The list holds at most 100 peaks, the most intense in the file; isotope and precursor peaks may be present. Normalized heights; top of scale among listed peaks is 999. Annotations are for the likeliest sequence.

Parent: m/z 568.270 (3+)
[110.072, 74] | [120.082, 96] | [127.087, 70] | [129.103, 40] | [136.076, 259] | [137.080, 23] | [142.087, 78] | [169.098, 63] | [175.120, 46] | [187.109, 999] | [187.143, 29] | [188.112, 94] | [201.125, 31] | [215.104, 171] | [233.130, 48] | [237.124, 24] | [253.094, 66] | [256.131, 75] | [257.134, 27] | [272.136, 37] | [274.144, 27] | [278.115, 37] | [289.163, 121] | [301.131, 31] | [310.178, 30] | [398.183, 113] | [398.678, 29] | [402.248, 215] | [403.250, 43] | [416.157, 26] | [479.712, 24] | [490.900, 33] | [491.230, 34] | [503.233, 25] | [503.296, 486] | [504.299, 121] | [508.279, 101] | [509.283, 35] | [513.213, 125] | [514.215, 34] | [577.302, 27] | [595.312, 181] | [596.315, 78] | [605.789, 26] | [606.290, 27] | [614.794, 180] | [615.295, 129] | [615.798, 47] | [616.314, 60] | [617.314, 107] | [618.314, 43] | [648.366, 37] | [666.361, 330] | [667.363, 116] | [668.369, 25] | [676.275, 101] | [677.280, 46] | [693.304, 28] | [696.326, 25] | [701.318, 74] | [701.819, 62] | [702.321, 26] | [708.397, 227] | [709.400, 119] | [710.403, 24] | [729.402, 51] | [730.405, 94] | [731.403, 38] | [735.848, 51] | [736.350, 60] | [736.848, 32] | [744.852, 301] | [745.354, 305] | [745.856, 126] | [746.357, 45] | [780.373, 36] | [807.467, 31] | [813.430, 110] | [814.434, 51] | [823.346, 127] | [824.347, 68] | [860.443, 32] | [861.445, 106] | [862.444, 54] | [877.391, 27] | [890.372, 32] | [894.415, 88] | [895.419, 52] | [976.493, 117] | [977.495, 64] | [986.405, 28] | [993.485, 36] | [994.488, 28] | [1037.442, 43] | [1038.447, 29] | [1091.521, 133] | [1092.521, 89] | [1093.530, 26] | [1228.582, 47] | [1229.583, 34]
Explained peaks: 175.120 = y1; 289.163 = y2; 402.248 = y3; 503.296 = y4; 666.361 = y5; 813.430 = y6; 976.493 = y7; 1091.521 = y8; 1228.582 = y9; 614.794 = y9++; 696.326 = y10++; 744.852 = y11++; 215.104 = b2; 890.372 = b7; 1037.442 = b8; 272.136 = y2-NH3; 605.789 = y9-H2O++; 735.848 = y11-H2O++; 187.109 = a2; 253.094 = int. HD; 301.131 = int. YH; 398.183 = int. PYH; 416.157 = int. YHD; 513.213 = int. PYHD; 676.275 = int. PYHDY; 823.346 = int. PYHDYF; 110.072 = H immonium; 120.082 = F immonium; 136.076 = Y immonium; 137.080 = Y immonium isotope; 188.112 = a2 isotope; 403.250 = y3 isotope; 504.299 = y4 isotope; 514.215 = int. PYHD isotope; 606.290 = y9-H2O++ isotope; 615.295 = y9++ isotope; 615.798 = y9++ 2nd isotope; 667.363 = y5 isotope; 668.369 = y5 2nd isotope; 677.280 = int. PYHDY isotope; 736.350 = y11-H2O++ isotope; 736.848 = y11-H2O++ 2nd isotope; 745.354 = y11++ isotope; 745.856 = y11++ 2nd isotope; 746.357 = y11++ 3rd isotope; 814.434 = y6 isotope; 824.347 = int. PYHDYF isotope; 977.495 = y7 isotope; 1038.447 = b8 isotope; 1092.521 = y8 isotope; 1093.530 = y8 2nd isotope; 1229.583 = y9 isotope
Peptide matches:
1. DVPYHDYFYTINR	99%
Calculated mass: 1701.7787 Da; Bond coverage: 11 of 12; Protein match: Protein Aster-B (GRAMD1B, Q3KR37); Location: 471-483; Taxon: Homo sapiens; Order taken from the database: D1-V2
Likely interfering peptide: KSQSWYNVLSPTYK, 3+, precursor 567.63. Ions: 310.178 = y2; 508.279 = y4; 595.312 = y5; 708.397 = y6; 780.373 = b6; 807.467 = y7; 894.415 = b7; 993.485 = b8

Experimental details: The sample comes from Homo sapiens. Peptides were fragmented with HCD.